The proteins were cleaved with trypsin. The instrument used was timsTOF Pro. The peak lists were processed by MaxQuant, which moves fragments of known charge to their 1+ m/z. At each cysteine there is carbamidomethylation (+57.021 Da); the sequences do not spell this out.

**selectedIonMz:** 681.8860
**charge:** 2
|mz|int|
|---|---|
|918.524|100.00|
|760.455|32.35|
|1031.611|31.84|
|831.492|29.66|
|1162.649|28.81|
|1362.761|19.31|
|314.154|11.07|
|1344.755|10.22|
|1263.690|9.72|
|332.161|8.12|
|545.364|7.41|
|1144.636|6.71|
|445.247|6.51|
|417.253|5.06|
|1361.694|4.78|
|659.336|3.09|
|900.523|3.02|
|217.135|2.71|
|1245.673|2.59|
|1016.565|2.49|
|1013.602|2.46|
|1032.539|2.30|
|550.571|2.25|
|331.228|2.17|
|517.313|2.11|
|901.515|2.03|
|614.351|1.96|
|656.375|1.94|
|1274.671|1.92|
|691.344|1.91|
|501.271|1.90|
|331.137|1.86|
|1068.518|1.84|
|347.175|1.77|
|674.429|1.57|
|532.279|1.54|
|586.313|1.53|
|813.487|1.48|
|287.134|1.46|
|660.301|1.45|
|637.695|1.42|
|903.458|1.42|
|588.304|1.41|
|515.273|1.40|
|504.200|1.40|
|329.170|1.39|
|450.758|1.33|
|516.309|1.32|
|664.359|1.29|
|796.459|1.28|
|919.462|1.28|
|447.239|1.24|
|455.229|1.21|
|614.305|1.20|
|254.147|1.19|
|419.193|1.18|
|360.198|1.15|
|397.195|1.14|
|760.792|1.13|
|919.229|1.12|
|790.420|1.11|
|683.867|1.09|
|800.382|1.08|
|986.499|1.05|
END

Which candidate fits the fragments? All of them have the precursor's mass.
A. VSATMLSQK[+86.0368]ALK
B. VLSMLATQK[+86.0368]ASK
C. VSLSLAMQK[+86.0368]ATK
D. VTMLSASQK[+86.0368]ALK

The peptide is VTMLSASQK[+86.0368]ALK (D). Number of matched b and y ions: 5 for A, 1 for B, 1 for C and 12 for D.

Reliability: 90%
Labelled peaks: 287.134 (internal ASQ) | 314.154 (b3-H2O) | 332.161 (b3) | 417.253 (a4) | 445.247 (b4) | 450.758 (y8-H2O 2+) | 516.309 (y9 2+) | 532.279 (b5) | 545.364 (y4) | 760.455 (y6) | 813.487 (y7-H2O) | 831.492 (y7) | 918.524 (y8) | 1013.602 (y9-H2O) | 1031.611 (y9) | 1032.539 (b9) | 1144.636 (y10-H2O) | 1162.649 (y10) | 1263.690 (y11) | 1362.761 (prec)